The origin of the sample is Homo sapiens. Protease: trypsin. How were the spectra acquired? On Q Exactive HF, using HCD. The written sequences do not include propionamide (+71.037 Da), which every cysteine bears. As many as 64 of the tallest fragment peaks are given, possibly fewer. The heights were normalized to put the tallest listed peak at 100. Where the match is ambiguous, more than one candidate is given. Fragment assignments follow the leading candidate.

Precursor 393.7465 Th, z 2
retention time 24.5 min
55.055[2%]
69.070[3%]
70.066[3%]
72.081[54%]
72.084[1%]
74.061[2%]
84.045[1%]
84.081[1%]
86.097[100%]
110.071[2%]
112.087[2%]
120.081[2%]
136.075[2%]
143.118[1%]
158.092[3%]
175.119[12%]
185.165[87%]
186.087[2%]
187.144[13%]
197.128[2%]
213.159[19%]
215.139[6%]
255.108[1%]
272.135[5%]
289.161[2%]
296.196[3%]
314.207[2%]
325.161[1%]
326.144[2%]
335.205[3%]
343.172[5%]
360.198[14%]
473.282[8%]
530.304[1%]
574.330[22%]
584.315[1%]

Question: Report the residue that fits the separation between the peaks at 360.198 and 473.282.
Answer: A residue mass of 113.084, that of leucine or isoleucine (L/I), matches the observed gap of 113.084.

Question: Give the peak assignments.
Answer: y1 +R at 175.12 | y2 +N at 289.16 | y3 +A at 360.20 | y4 +I at 473.28 | y5 +T at 574.33 | b2 +VI at 213.16 | b3 +T at 314.21 | y1-NH3 at 158.09 | y2-NH3 at 272.14 | y3-NH3 at 343.17 | y6-H2O 2+ at 335.21 | b3-H2O at 296.20 | a2 at 185.17 | internal AN at 186.09 | internal IT-CO at 187.14 | internal IT-H2O at 197.13 | internal IT at 215.14 | V immonium at 72.08 | T immonium at 74.06 | L/I immonium at 86.10 | R-NH3 immonium at 112.09

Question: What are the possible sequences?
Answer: VITIANR
Match probability: 0.99

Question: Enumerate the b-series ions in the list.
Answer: b2 and b3.

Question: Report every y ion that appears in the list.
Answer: y1, y2, y3, y4 and y5.

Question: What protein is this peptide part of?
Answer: Dihydropyrimidinase-related protein 5 (DPYSL5, Q9BPU6), residues 232 to 238.

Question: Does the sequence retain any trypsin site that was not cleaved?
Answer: No missed sites.